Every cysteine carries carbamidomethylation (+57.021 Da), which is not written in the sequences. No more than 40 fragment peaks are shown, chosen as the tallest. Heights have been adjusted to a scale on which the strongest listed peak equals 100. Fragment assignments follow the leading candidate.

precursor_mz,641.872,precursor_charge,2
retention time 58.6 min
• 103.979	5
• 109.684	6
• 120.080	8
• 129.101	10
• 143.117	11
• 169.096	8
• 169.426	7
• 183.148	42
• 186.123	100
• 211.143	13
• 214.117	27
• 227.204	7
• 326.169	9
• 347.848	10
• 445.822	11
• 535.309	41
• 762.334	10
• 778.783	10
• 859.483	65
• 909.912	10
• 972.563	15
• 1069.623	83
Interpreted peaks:
859.483	y8
972.563	y9 +I
1069.623	y10 +P
535.309	y10^2
214.117	b2 +NV
129.101	y1-H2O
186.123	a2
183.148	int(PI-CO)
211.143	int(PI)
326.169	int(PID)
Matches: {"NVPIDLNGTVLK": "90%"}
Molecular formula: C57H99N15O18
Monoisotopic mass: 1281.7293 Da
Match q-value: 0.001
From protein: Ubiquitin carboxyl-terminal hydrolase (GSPATT00025685001, A0ECD1)
Protein positions: 24-35
Taxon: Paramecium tetraurelia
Precursor neutral mass: 1281.729 Da

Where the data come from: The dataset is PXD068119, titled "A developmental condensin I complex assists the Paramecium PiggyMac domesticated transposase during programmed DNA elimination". The sample was taken from Paramecium tetraurelia. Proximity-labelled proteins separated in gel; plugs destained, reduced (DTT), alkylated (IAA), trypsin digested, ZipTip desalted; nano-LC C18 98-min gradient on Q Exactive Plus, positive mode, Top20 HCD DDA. Proteins were cut into peptides with trypsin.